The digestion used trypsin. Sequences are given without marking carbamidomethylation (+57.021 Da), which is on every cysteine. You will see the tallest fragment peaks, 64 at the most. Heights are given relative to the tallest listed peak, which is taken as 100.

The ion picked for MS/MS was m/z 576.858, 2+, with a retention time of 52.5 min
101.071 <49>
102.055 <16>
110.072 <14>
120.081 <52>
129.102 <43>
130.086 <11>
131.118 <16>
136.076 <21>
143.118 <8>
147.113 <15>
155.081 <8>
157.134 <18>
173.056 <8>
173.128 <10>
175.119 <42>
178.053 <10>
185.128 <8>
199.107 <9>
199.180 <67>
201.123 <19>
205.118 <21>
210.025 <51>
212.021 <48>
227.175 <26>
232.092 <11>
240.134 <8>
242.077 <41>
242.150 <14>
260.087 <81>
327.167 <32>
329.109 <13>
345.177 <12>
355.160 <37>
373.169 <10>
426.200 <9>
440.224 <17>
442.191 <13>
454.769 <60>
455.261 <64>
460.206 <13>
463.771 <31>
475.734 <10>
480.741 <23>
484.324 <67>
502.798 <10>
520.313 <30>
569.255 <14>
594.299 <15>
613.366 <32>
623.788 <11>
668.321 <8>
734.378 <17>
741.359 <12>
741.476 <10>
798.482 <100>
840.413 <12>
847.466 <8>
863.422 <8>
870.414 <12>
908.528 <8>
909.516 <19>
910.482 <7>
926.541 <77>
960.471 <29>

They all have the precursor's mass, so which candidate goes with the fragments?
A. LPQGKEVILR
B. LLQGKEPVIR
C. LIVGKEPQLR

Choice B (LLQGKEPVIR). b and y ions with a match: 2 for A, 8 for B and 5 for C.

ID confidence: almost certain
Peak labels: Imm-Q = 101.071, Imm-E = 102.055, y1 = 175.119, a2 = 199.180, b2 = 227.175, y8-H2O++ = 454.769, y8-NH3++ = 455.261, y8++ = 463.771, y4 = 484.324, y9++ = 520.313, y5 = 613.366, y7 = 798.482, y8-H2O = 908.528, y8-NH3 = 909.516, y8 = 926.541